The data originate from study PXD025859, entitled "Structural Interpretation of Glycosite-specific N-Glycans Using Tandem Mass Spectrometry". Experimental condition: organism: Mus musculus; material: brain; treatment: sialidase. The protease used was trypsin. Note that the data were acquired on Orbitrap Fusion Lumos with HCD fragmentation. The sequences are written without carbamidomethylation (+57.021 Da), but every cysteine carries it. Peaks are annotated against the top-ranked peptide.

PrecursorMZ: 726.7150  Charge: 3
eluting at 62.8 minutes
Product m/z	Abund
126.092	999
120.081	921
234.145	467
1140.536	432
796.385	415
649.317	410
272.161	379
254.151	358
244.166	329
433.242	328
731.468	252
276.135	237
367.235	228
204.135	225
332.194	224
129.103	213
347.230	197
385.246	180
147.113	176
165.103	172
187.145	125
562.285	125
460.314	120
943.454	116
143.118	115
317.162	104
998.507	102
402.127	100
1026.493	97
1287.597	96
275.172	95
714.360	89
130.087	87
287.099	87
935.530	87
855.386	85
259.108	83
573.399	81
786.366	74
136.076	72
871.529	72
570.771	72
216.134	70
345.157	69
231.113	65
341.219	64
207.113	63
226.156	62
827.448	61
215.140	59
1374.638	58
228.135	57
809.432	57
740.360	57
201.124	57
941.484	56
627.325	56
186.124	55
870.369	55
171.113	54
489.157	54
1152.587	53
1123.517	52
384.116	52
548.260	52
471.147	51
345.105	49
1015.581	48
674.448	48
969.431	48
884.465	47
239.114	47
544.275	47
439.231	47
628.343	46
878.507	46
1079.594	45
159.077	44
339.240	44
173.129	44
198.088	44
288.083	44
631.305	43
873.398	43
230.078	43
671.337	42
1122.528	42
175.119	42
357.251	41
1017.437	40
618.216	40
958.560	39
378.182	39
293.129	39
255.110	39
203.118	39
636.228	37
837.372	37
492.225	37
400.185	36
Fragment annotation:
* 147.113 = y1 +K
* 234.145 = y2 +S
* 347.230 = y3 +I
* 460.314 = y4 +L
* 573.399 = y5 +L
* 674.448 = y6 +T
* 731.468 = y7 +G
* 878.507 = y8 +M(ox)
* 935.530 = y9 +G
* 276.135 = b2 +FQ
* 627.325 = b5 +LTH
* 714.360 = b6 +S
* 827.448 = b7 +L
* 884.465 = b8 +G
* 941.484 = b9 +G
* 998.507 = b10 +G
* 129.103 = y1-H2O
* 130.087 = y1-NH3
* 216.134 = y2-H2O
* 871.529 = y9-CH4SO
* 958.560 = y10-CH4SO
* 1015.581 = y11-CH4SO
* 259.108 = b2-NH3
* 809.432 = b7-H2O
* 228.135 = internal-LGG
* 254.151 = internal-GTL-H2O
* 272.161 = internal-GTL
* 385.246 = internal-GTLL
* 439.231 = internal-LTHS
* 120.081 = imm. F
Match: FQLTHSLGGGTGSGM(ox)GTLLISK, 50% / FQLTHSLGGGTGSGM(ox)GTLLLSK, 50%
Leucine and isoleucine cannot be told apart here.